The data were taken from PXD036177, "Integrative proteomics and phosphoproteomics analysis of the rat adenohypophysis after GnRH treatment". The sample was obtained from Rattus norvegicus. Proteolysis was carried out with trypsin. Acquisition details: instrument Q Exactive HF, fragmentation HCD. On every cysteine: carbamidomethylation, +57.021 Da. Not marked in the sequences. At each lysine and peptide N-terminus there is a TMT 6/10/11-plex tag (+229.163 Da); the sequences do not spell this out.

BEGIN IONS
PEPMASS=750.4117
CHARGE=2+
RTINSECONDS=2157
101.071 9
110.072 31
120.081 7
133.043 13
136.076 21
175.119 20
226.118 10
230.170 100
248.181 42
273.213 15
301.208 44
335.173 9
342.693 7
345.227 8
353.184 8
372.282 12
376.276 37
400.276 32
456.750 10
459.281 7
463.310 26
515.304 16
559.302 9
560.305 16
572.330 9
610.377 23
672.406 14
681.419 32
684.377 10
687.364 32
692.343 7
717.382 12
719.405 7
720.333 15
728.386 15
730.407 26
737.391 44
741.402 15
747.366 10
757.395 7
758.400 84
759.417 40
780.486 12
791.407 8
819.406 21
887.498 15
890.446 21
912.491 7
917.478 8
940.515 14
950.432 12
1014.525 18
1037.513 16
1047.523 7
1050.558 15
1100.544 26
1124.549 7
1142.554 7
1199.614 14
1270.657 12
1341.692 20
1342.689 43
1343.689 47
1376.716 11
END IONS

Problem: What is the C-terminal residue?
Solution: K (lysine).

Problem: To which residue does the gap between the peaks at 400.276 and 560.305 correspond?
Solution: The spacing of 160.029 matches cysteine (C) with carbamidomethylation, whose residue mass is 160.031.

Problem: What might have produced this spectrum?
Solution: AVCCVAFSK
Probability correct: 0.99

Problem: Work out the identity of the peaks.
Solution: 120.081 (imm F), 133.043 (imm C(cam)), 230.170 (whole tag), 273.213 (a1), 301.208 (b1), 372.282 (a2), 376.276 (y1), 400.276 (b2), 463.310 (y2), 560.305 (b3), 610.377 (y3), 681.419 (y4), 692.343 (a4), 720.333 (b4), 741.402 (precursor-H2O^2), 780.486 (y5), 791.407 (a5), 819.406 (b5), 890.446 (b6), 940.515 (y6), 1037.513 (b7), 1100.544 (y7), 1124.549 (b8), 1199.614 (y8)

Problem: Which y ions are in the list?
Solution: y1, y2, y3, y4, y5, y6, y7 and y8.

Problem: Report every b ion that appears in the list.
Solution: b1, b2, b3, b4, b5, b6, b7 and b8.